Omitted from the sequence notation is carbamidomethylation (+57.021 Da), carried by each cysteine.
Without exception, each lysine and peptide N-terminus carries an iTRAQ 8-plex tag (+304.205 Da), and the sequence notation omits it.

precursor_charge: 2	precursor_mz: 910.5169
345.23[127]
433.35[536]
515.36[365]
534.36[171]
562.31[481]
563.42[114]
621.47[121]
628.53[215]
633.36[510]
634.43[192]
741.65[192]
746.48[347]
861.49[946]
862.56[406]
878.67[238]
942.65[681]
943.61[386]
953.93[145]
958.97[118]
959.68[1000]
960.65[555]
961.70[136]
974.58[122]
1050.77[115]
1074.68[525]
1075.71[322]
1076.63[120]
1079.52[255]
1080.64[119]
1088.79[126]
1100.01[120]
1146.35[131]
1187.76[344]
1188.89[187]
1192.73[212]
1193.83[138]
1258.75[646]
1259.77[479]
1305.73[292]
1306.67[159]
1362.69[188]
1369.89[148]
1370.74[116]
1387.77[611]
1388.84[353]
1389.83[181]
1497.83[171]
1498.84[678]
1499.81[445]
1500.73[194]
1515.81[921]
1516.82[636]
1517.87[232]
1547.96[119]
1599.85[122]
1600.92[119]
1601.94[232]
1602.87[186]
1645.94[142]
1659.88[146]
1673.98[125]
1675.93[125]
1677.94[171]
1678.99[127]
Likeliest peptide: QEAIDW[+31.9898]LLGLAVR, 0.90
Chemical formula: C75[13C]7H134N21[15N]O24
Measured neutral mass: 1819.019 Da
Marked peaks: 345.23 [y3]; 433.35 [b1]; 515.36 [y5]; 534.36 [a2]; 562.31 [b2]; 563.42 [b2 M+1]; 628.53 [y6]; 633.36 [b3]; 634.43 [b3 M+1]; 741.65 [y7]; 746.48 [b4]; 861.49 [b5]; 862.56 [b5 M+1]; 959.68 [y8]; 960.65 [y8 M+1]; 1074.68 [y9]; 1075.71 [y9 M+1]; 1079.52 [b6]; 1080.64 [b6 M+1]; 1187.76 [y10]; 1188.89 [y10 M+1]; 1192.73 [b7]; 1193.83 [b7 M+1]; 1258.75 [y11]; 1259.77 [y11 M+1]; 1305.73 [b8]; 1306.67 [b8 M+1]; 1362.69 [b9]; 1387.77 [y12]; 1388.84 [y12 M+1]; 1645.94 [b12]

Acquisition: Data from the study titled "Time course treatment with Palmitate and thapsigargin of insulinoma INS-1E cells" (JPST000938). Taxonomy: Rattus rattus. The sample: material: INS-1E insulinoma cells; strain: INS-1E. Proteolysis was carried out with trypsin. The instrument in this experiment was LTQ Orbitrap Velos; ions were fragmented by CID. Fragment masses are of low resolution, good to about 0.5 m/z.